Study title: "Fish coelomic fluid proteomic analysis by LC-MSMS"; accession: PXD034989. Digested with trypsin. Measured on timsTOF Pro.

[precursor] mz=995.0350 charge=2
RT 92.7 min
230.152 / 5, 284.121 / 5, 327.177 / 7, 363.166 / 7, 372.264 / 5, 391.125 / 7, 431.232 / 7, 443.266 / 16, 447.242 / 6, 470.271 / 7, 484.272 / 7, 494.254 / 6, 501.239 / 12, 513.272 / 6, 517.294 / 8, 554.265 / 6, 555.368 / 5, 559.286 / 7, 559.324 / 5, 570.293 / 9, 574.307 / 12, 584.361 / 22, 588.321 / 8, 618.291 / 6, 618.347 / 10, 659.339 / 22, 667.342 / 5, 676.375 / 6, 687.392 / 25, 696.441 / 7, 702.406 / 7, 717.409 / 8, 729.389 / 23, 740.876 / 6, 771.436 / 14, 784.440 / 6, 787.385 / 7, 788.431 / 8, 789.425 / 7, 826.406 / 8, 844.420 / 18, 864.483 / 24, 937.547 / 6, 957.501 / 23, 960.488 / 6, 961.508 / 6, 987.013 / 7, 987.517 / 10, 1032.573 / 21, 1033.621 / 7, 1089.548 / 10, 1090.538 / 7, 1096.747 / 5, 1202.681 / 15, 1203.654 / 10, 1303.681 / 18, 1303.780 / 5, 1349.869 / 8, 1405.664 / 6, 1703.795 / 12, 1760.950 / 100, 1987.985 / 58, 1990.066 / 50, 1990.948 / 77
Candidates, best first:
1) DLPSVFQGLPAGYGVVELK (prob. 90%)
PTMs: none
Calculated monoisotopic mass: 1988.0619 Da
Backbone bonds with an ion: 6 of 18
Observed mass: 1988.055 Da
Fragment matches:
y_8: 864.483
y_10 +PA: 1032.573
y_12 +GL: 1202.681
y_17: 1760.950
b_6: 659.339
b_8 +QG: 844.420
b_9 +L: 957.501
b_5-H2O: 494.254
b_8-H2O: 826.406
int PSVFQ: 559.286
Probable co-eluting peptide: IVVMMITLENEVTELQK (2+), giving b_4 443.266, b_5 574.307, y_5 618.347, b_6 687.392, y_6 717.409, y_9 1089.548, y_11 1303.681